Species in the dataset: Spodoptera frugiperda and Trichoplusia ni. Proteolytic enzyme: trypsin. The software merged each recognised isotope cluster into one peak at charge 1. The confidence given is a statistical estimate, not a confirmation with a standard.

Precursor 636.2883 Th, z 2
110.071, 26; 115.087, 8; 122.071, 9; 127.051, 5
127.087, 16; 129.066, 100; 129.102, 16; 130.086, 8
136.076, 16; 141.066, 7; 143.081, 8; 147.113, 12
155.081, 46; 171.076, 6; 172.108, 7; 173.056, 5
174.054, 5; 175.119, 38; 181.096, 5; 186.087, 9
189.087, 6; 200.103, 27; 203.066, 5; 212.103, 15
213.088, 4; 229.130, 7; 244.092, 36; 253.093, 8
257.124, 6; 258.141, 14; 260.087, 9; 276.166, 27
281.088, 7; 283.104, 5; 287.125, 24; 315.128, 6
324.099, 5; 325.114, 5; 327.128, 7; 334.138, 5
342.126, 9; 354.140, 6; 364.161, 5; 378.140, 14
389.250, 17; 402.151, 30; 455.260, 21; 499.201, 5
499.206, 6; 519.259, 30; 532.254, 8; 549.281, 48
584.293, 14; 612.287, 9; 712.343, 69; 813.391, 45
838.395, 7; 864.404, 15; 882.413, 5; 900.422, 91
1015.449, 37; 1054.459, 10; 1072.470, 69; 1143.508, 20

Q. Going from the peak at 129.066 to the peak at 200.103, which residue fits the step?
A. Subtraction gives 71.037, which matches the residue mass of alanine (A) (71.037).

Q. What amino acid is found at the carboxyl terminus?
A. Residue: arginine (R).

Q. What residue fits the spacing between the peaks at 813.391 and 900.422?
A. The residue mass of serine (S) is 87.032, which matches the gap of 87.031.

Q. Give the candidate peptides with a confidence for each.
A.
1. GAAGDSTYC[Carbamidomethyl]ITR | 0.99

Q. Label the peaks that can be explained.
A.
| m/z | ion |
|---|---|
| 115.087 | int AA-CO |
| 129.066 | b2 |
| 136.076 | imm. Y |
| 143.081 | int AA |
| 171.076 | int ST-H2O |
| 172.108 | a3 |
| 173.056 | int GD |
| 175.119 | y1 |
| 189.087 | int ST |
| 200.103 | b3 |
| 203.066 | int DS |
| 229.130 | a4 |
| 244.092 | int AGD |
| 257.124 | b4 |
| 260.087 | int GDS |
| 276.166 | y2 |
| 315.128 | int AAGD |
| 324.099 | int YC[Carbamidomethyl] |
| 354.140 | b5-H2O |
| 389.250 | y3 |
| 532.254 | y4-NH3 |
| 549.281 | y4 |
| 712.343 | y5 |
| 813.391 | y6 |
| 882.413 | y7-H2O |
| 900.422 | y7 |
| 1015.449 | y8 |
| 1054.459 | y9-H2O |
| 1072.470 | y9 |
| 1143.508 | y10 |

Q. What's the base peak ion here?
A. m/z 129.066 is due to b2, that is, the first 2 residues (GA), charge 1+.

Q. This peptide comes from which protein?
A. Uncharacterized protein LOC118280268 isoform X1 (LOC118280268, A0A9R0E2U8, Spodoptera frugiperda), residues 256 to 267.

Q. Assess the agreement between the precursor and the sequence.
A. theoretical_mz=636.2879; error=+0.7 ppm.

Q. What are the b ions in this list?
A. b2, b3 and b4.